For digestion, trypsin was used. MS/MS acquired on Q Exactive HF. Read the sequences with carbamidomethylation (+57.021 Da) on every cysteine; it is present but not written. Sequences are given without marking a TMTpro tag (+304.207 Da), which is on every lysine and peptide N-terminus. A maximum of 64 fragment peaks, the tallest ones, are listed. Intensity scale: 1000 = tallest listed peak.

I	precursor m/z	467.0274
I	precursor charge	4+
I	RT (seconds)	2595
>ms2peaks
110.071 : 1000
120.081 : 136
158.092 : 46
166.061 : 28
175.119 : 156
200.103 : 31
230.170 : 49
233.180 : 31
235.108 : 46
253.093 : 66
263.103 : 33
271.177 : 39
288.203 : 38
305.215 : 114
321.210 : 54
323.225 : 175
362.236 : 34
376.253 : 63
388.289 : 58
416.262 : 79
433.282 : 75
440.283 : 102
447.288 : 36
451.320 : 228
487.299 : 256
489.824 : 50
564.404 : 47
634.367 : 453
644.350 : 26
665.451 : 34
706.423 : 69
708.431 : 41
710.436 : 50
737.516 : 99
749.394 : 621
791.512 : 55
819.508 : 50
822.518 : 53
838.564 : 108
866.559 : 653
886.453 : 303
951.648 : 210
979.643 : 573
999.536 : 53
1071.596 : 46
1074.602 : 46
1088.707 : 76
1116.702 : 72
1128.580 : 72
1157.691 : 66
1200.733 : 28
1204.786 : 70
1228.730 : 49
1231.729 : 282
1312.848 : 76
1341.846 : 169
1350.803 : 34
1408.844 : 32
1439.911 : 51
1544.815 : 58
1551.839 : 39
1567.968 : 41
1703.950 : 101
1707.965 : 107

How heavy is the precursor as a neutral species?
1864.080 Da, obtained as 4 × (m/z − 1.00728).

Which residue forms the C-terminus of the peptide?
Arginine, symbol R.

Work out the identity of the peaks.
175.119 y1, 288.203 y2, 416.262 y3, 487.299 y4, 634.367 y5, 749.394 y6, 886.453 y7, 999.536 y8, 1128.580 y9, 737.516 b1, 866.559 b2, 979.643 b3, 1116.702 b4, 1231.729 b5, 158.092 y1-NH3, 271.177 y2-NH3, 838.564 a2, 951.648 a3, 1088.707 a4, 200.103 internal AQ, 235.108 internal DF-CO, 253.093 internal HD, 263.103 internal DF, 110.071 H immonium, 120.081 F immonium, 305.215 tag ion

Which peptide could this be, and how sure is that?
KEIHDFAQLR (prob. 99%)

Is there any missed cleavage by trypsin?
Number missed: 1, directly after K1.

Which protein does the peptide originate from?
Paladin (Pald1, D3ZCT5), residues 211 to 220 (other genes whose proteins hold it: 1).